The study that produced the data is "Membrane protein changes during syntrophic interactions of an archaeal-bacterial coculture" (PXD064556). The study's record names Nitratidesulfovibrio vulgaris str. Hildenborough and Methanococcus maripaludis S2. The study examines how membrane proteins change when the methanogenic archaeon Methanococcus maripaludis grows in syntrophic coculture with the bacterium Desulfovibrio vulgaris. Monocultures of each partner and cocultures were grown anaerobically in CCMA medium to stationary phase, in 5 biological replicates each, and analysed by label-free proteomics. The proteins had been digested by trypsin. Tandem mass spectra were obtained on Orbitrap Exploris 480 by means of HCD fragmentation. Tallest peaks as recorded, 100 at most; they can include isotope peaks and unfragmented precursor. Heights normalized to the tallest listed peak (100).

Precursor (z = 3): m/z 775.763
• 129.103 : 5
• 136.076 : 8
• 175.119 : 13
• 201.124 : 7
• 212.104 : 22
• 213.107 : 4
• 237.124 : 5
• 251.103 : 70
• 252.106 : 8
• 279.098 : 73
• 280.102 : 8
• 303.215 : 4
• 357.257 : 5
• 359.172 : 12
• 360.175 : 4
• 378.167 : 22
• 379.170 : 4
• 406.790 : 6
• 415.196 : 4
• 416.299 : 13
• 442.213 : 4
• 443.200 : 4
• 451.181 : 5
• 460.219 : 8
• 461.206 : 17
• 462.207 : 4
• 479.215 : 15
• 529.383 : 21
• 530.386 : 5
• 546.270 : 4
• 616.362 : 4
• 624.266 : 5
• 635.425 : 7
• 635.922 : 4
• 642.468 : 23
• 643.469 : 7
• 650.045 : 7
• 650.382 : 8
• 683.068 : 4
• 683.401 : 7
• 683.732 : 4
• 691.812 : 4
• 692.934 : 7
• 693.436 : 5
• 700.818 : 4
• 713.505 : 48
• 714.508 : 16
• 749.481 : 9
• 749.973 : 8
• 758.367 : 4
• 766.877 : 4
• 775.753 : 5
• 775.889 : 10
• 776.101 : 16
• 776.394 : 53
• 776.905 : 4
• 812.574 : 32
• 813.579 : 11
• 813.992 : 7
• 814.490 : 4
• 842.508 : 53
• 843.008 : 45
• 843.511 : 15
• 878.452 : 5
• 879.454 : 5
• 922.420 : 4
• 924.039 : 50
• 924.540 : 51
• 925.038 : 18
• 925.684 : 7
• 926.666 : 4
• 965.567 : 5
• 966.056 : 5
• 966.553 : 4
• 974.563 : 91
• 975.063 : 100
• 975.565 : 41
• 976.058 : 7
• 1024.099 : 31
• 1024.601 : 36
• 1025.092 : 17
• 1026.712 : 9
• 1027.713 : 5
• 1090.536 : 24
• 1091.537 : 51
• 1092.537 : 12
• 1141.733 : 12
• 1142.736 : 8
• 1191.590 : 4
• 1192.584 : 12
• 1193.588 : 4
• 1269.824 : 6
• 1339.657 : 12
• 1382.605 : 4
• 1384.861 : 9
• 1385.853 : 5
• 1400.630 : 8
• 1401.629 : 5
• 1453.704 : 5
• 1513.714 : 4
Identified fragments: y1 at 175.119 | y2 at 303.215 | y3 at 416.299 | y4 at 529.383 | y5 at 642.468 | y6 at 713.505 | y6++ at 357.257 | y7 at 812.574 | y7++ at 406.790 | y9 at 1026.712 | y10 at 1141.733 | y11 at 1269.824 | y11++ at 635.425 | y12 at 1384.861 | y12++ at 692.934 | y13++ at 749.481 | y14++ at 813.992 | y15++ at 842.508 | y16++ at 924.039 | y17++ at 974.563 | y17+++ at 650.045 | y18++ at 1024.099 | y18+++ at 683.068 | b2 at 279.098 | b3 at 378.167 | b4 at 479.215 | b12 at 1400.630 | b12++ at 700.818 | b13 at 1513.714 | y17-H2O++ at 965.567 | y17-NH3++ at 966.056 | b4-H2O at 461.206 | b5-H2O at 624.266 | b12-H2O at 1382.605 | b12-H2O++ at 691.812 | a2 at 251.103 | internal VT at 201.124 | internal TYGE at 451.181 | imm. Y at 136.076 | a2 iso1 at 252.106 | b2 iso1 at 280.102 | b3 iso1 at 379.170 | b4-H2O iso1 at 462.207 | y4 iso1 at 530.386 | y11++ iso1 at 635.922 | y5 iso1 at 643.469 | y17+++ iso1 at 650.382 | y18+++ iso1 at 683.401 | y18+++ iso2 at 683.732 | y12++ iso1 at 693.436 | y6 iso1 at 714.508 | y7 iso1 at 813.579 | y14++ iso1 at 814.490 | y15++ iso1 at 843.008 | y15++ iso2 at 843.511 | y16++ iso1 at 924.540 | y16++ iso2 at 925.038 | y17-NH3++ iso1 at 966.553 | y17++ iso1 at 975.063 | y17++ iso2 at 975.565 | y18++ iso1 at 1024.601 | y9 iso1 at 1027.713 | y10 iso1 at 1142.736 | y12 iso1 at 1385.853 | b12 iso1 at 1401.629
Top hit: DYVTYGEIDKDTLVALILKR
P(correct): 99%
Modified residues: none
Monoisotopic mass: 2324.2628 Da
Explained intensity: 76%
Bonds covered: 18 of 19
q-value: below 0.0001
Protein match: Large ribosomal subunit protein uL30 (rpl30, Q6LXD2)
Precursor neutral mass: 2324.267 Da
Residues the ladder does not order: D1-Y2